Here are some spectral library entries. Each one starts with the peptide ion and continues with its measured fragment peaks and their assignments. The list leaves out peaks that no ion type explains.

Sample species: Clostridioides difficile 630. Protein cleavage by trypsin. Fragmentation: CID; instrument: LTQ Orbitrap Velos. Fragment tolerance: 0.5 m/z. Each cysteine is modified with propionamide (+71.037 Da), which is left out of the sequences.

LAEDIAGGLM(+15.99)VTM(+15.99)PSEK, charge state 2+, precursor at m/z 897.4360
1181.6 | 999 [y11]
1334.6 | 928 [b13]
888.1 | 733 [parent-H2O 2+]
1252.7 | 615 [y12]
460.2 | 572 [y4]
954.5 | 383 [y8]
708.4 | 313 [y6]
1335.8 | 260 [b13 iso1]
1182.6 | 240 [y11 iso1]
1124.6 | 225 [y10]
607.3 | 223 [y5]
1086.6 | 194 [b11]
840.5 | 194 [b9]
1253.7 | 185 [y12 iso1]
1187.5 | 181 [b12]
807.4 | 176 [y7]
613.4 | 155 [b6]
1067.6 | 123 [y9]
955.5 | 114 [y8 iso1]
1365.7 | 112 [y13]
987.6 | 108 [b10]
542.4 | 104 [b5]
1647.8 | 104 [b16]
442.3 | 101 [y4-H2O]
709.3 | 97 [y6 iso1]
805.6 | 94 [y15 2+]
1169.6 | 92 [b12-H2O]
Confidence: 99%

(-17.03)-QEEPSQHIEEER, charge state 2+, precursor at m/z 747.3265
562.6 | 999 [y9 2+]
738.1 | 897 [parent-H2O 2+]
812.4 | 627 [y6]
675.4 | 400 [y5]
618.5 | 311 [y10-H2O 2+]
819.4 | 256 [b7]
932.5 | 241 [b8]
304.1 | 203 [y2]
1027.5 | 197 [y8]
1190.5 | 194 [b10]
813.5 | 171 [y6 iso1]
1028.5 | 159 [y8 iso1]
1061.6 | 153 [b9]
554.3 | 139 [b5]
433.2 | 127 [y3]
467.3 | 122 [b4]
933.5 | 93 [b8 iso1]
1319.7 | 86 [b11]
676.4 | 83 [y5 iso1]
820.4 | 83 [b7 iso1]
1010.4 | 83 [y8-NH3]
940.4 | 80 [y7]
1191.6 | 73 [b10 iso1]
544.4 | 65 [y4-H2O]
627.2 | 64 [y10 2+]
1062.6 | 61 [b9 iso1]
Confidence: 99%

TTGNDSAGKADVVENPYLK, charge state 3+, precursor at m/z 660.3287
889.1 | 999 [y17 2+]
763.5 | 225 [y6]
862.5 | 154 [y7]
746.0 | 119 [y14 2+]
559.6 | 117 [b12 2+]
832.6 | 105 [b9]
917.2 | 94 [b18 2+]
634.4 | 87 [y5]
593.2 | 84 [y17 3+]
609.0 | 83 [b13 2+]
702.5 | 69 [y13 2+]
764.4 | 62 [y6 iso1]
863.6 | 41 [y7 iso1]
520.3 | 36 [y4]
961.6 | 36 [y8]
673.4 | 35 [b14 2+]
Confidence: 99%